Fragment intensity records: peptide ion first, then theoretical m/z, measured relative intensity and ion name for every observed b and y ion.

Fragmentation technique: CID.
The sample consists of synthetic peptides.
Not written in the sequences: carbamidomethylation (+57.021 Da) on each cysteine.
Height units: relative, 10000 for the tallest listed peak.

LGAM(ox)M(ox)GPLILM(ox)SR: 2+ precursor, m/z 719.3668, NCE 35
"522.270","10000" = y4
"902.513","5986" = y8
"916.463","4607" = b9
"635.354","3818" = y5
"845.491","3804" = y7
"1049.548","3201" = y9
"634.314","2856" = y11²⁺
"409.186","2810" = y3
"598.795","1975" = y10²⁺
"1029.547","1862" = b10
"803.379","1677" = b8
"662.825","1520" = y12²⁺
"536.221","1023" = b5
"1176.583","867" = b11
"262.151","836" = y2
"389.185","799" = b4
"593.242","640" = b6
"525.278","323" = y9²⁺
"1263.615","316" = b12
"423.249","230" = y7²⁺
"748.439","222" = y6
"690.295","207" = b7
"242.150","161" = b3
"1196.584","104" = y10
"1267.621","55" = y11
"1324.642","36" = y12

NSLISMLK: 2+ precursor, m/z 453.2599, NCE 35
"591.353","10000" = y5
"704.438","7578" = y6
"315.166","4656" = b3
"478.269","4541" = y4
"202.082","2568" = b2
"428.250","1903" = b4
"791.470","756" = y7
"396.238","625" = y7²⁺
"391.237","557" = y3
"759.407","474" = b7
"147.113","448" = y1
"646.323","420" = b6
"260.197","386" = y2
"515.282","320" = b5
"352.722","190" = y6²⁺
"296.180","81" = y5²⁺

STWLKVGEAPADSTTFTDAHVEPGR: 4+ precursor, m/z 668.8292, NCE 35
"567.601","10000" = y16³⁺
"828.743","3928" = y23³⁺
"850.897","2864" = y16²⁺
"972.515","2047" = b9
"766.717","1761" = y22³⁺
"766.852","1761" = y14²⁺
"615.299","1510" = y11²⁺
"591.280","1107" = y17³⁺
"709.339","887" = y13²⁺
"802.371","794" = y15²⁺
"729.022","757" = y21³⁺
"628.320","582" = b12²⁺
"616.345","545" = b5
"653.301","516" = y19³⁺
"564.775","459" = y10²⁺
"901.478","410" = b8
"486.761","392" = b9²⁺
"491.241","362" = y9²⁺
"383.204","349" = y7²⁺
"954.455","321" = b18²⁺
"488.250","273" = b4
"570.806","272" = b11²⁺
"329.193","232" = y3
"722.359","220" = b14²⁺
"772.435","220" = b7
"772.883","220" = b15²⁺
"557.304","211" = y5
"833.399","201" = b24³⁺
"535.250","197" = y15³⁺
"535.287","197" = b10²⁺
"886.416","194" = y17²⁺
"715.414","190" = b6
"686.324","165" = y20³⁺
"634.294","147" = y18³⁺
"375.166","146" = b3
"458.236","124" = y4
"846.417","105" = b16²⁺
"765.400","88" = y7
"358.211","83" = b6²⁺
"440.717","81" = y8²⁺
"444.218","77" = y12³⁺
"880.427","66" = y8
"473.228","65" = y13³⁺
"694.363","64" = y6
"451.243","59" = b8²⁺
"347.685","58" = y6²⁺
"511.571","57" = y14³⁺
"1028.982","51" = y20²⁺
"814.392","43" = b23³⁺
"1140.605","42" = b11
"979.448","38" = y19²⁺
"950.937","38" = y18²⁺
"189.087","29" = b2
"981.475","25" = y9
"989.973","21" = b19²⁺
"410.535","21" = y11³⁺
"386.721","20" = b7²⁺
"1128.543","16" = y10
"232.126","12" = y6³⁺
"232.140","12" = y2
"1255.632","11" = b12
"255.805","8" = y7³⁺
"1069.568","5" = b10
"1058.503","4" = b20²⁺
"1417.671","3" = y13
"294.147","3" = y8³⁺
"1229.591","3" = y11
"1342.664","2" = b13

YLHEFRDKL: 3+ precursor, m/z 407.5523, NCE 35
"472.751","10000" = y7²⁺
"339.700","3716" = y5²⁺
"529.293","1401" = y8²⁺
"277.155","1100" = b2
"543.256","1097" = b4
"545.277","750" = b8²⁺
"481.230","362" = b7²⁺
"414.214","260" = b3
"260.197","205" = y2
"678.393","195" = y5
"807.436","149" = y6
"132.102","97" = y1
"375.224","52" = y3
"531.325","33" = y4
"266.166","18" = y4²⁺
"423.716","15" = b6²⁺
"961.453","12" = b7
"690.325","8" = b5
"272.132","6" = b4²⁺
"846.426","5" = b6
"404.222","4" = y6²⁺

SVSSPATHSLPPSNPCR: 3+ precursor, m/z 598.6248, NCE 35
"414.195","10000" = y7²⁺
"804.383","5049" = y15²⁺
"967.484","3591" = b10
"581.299","1825" = b12²⁺
"827.383","1467" = y7
"532.772","1177" = b11²⁺
"730.330","1129" = y6
"730.362","1129" = b15²⁺
"484.246","997" = b10²⁺
"582.783","351" = y10²⁺
"514.253","290" = y9²⁺
"432.202","280" = y3
"470.737","272" = y8²⁺
"187.108","236" = b2
"546.245","211" = y4
"767.368","164" = b8
"427.704","150" = b9²⁺
"810.378","137" = b16²⁺
"624.815","131" = b13²⁺
"365.669","127" = y6²⁺
"384.188","120" = b8²⁺
"458.225","117" = b5
"274.140","105" = b3
"854.400","88" = b9
"853.918","79" = y16²⁺
"633.277","74" = y5
"633.306","74" = y11²⁺
"361.172","57" = b4
"529.262","56" = b6
"317.142","46" = y5²⁺
"1027.499","44" = y9
"335.150","26" = y2
"1362.665","22" = b14
"630.309","18" = b7
"175.119","17" = y1
"940.467","7" = y8

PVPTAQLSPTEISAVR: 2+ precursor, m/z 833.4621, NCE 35
"735.402","10000" = y14²⁺
"959.516","3875" = y9
"872.484","2327" = y8
"1072.600","1393" = y10
"707.409","1304" = b7
"1200.658","966" = y11
"794.441","679" = b8
"1469.796","605" = y14
"1271.695","476" = y12
"594.325","464" = b6
"784.936","368" = y15²⁺
"432.257","313" = y4
"545.341","282" = y5
"466.266","264" = b5
"1234.668","163" = b12
"636.351","156" = y12²⁺
"1121.584","142" = b11
"775.431","124" = y7
"1372.743","88" = y13
"1491.805","88" = b15
"395.229","87" = b4
"674.383","79" = y6
"345.224","64" = y3
"480.261","45" = y9²⁺
"992.541","33" = b10
"1321.700","32" = b13
"1392.737","32" = b14
"274.187","27" = y2
"891.493","27" = b9
"294.181","25" = b3
"686.875","21" = y13²⁺
"436.745","18" = y8²⁺
"1568.864","2" = y15

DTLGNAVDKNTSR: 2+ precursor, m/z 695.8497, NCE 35
"638.336","10000" = y12²⁺
"605.337","6343" = y5
"587.812","5332" = y11²⁺
"819.432","4153" = y7
"720.363","3872" = y6
"1061.533","2927" = y10
"890.469","2698" = y8
"531.270","2252" = y10²⁺
"477.242","1655" = y4
"786.363","1418" = b8
"1004.512","1327" = y9
"572.267","1188" = b6
"671.336","852" = b7
"502.760","423" = y9²⁺
"363.199","368" = y3
"1174.617","320" = y11
"262.151","271" = y2
"501.230","268" = b5
"445.738","265" = y8²⁺
"1028.501","261" = b10
"330.166","248" = b3
"1216.580","236" = b12
"1129.548","228" = b11
"217.082","227" = b2
"387.187","206" = b4
"410.220","206" = y7²⁺
"565.278","25" = b11²⁺
"1275.665","16" = y12
"360.685","14" = y6²⁺

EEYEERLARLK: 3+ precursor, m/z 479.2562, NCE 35
"589.338","10000" = y9²⁺
"443.285","8379" = y7²⁺
"507.806","8135" = y8²⁺
"378.764","2333" = y6²⁺
"645.328","1807" = b10²⁺
"487.335","931" = y4
"600.419","466" = y5
"416.298","376" = y3
"259.092","340" = b2
"422.156","253" = b3
"300.713","133" = y5²⁺
"147.113","124" = y1
"260.197","119" = y2
"551.198","72" = b4
"588.786","72" = b9²⁺
"244.171","51" = y4²⁺
"475.217","36" = b7²⁺
"680.241","29" = b5
"653.859","14" = y10²⁺
"756.520","10" = y6
"836.342","5" = b6

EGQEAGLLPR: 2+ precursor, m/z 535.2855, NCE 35
"385.256","10000" = y3
"555.361","9316" = y5
"272.172","9214" = y2
"626.398","3381" = y6
"798.399","2532" = b8
"442.253","2395" = y8²⁺
"755.441","2168" = y7
"498.340","2119" = y4
"685.315","1849" = b7
"515.210","1593" = b5
"444.173","848" = b4
"175.119","589" = y1
"315.130","550" = b3
"470.764","296" = y9²⁺
"895.452","248" = b9
"883.500","214" = y8
"572.231","205" = b6
"940.521","112" = y9
"378.224","67" = y7²⁺
"187.071","64" = b2
"278.184","4" = y5²⁺

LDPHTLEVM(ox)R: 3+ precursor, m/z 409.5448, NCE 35
"499.758","10000" = y8²⁺
"229.118","1838" = b2
"557.271","762" = y9²⁺
"550.265","206" = y4
"421.223","137" = y3
"451.232","129" = y7²⁺
"339.184","109" = b6²⁺
"764.397","108" = y6
"382.702","68" = y6²⁺
"403.706","64" = b7²⁺
"663.349","49" = y5
"322.154","43" = y2
"463.230","33" = b4
"211.115","27" = y3²⁺
"282.642","25" = b5²⁺
"332.178","24" = y5²⁺
"564.278","23" = b5
"175.119","15" = y1
"677.362","15" = b6
"526.758","9" = b9²⁺
"453.240","9" = b8²⁺
"806.404","8" = b7
"232.119","5" = b4²⁺
"326.171","4" = b3
"905.473","1" = b8

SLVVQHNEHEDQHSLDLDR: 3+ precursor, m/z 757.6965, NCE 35
"872.885","10000" = y14²⁺
"986.449","6787" = y16²⁺
"718.373","5801" = y6
"934.930","5273" = b16²⁺
"1048.985","5190" = b18²⁺
"1035.983","4370" = y17²⁺
"403.230","4062" = y3
"664.378","3977" = b6
"804.356","3333" = y13²⁺
"644.799","2578" = b11²⁺
"300.192","2344" = b3
"855.432","2262" = y7
"936.915","2247" = y15²⁺
"1288.592","2225" = b11
"708.829","1998" = b12²⁺
"777.358","1902" = b13²⁺
"631.341","1702" = y5
"682.813","1702" = y11²⁺
"983.490","1631" = y8
"1044.522","1592" = b9
"614.284","1523" = y10²⁺
"1098.517","1305" = y9
"518.257","1221" = y4
"907.463","1166" = b8
"587.286","1116" = b10²⁺
"428.220","1006" = y7²⁺
"778.421","945" = b7
"1173.565","876" = b10
"747.334","853" = y12²⁺
"820.874","757" = b14²⁺
"399.260","739" = b4
"1416.650","601" = b12
"492.249","582" = y8²⁺
"549.762","547" = y9²⁺
"877.416","500" = b15²⁺
"1092.525","419" = y18²⁺
"1227.560","370" = y10
"522.765","370" = b9²⁺
"1364.619","344" = y11
"290.146","299" = y2
"527.319","265" = b5
"454.235","194" = b8²⁺
"1553.709","96" = b13
"1493.661","89" = y12
"316.174","72" = y5²⁺
"259.632","58" = y4²⁺
"1607.704","40" = y13
"359.690","31" = y6²⁺

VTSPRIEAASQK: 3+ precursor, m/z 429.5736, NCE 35
"543.799","10000" = y10²⁺
"594.323","1365" = y11²⁺
"500.283","1086" = y9²⁺
"201.123","800" = b2
"392.222","340" = b7²⁺
"138.089","100" = y2²⁺
"504.278","90" = y5
"147.113","38" = y1
"362.203","34" = y3
"271.158","31" = b5²⁺
"451.756","28" = y8²⁺
"385.208","26" = b4
"570.804","25" = b11²⁺
"252.642","24" = y5²⁺
"541.309","22" = b5
"327.700","15" = b6²⁺
"288.155","13" = b3
"633.320","11" = y6
"654.393","8" = b6
"783.436","8" = b7
"925.510","6" = b9
"433.241","6" = y4
"854.473","6" = b8
"746.404","4" = y7
"463.259","4" = b9²⁺
"217.124","3" = y4²⁺
"275.171","2" = y2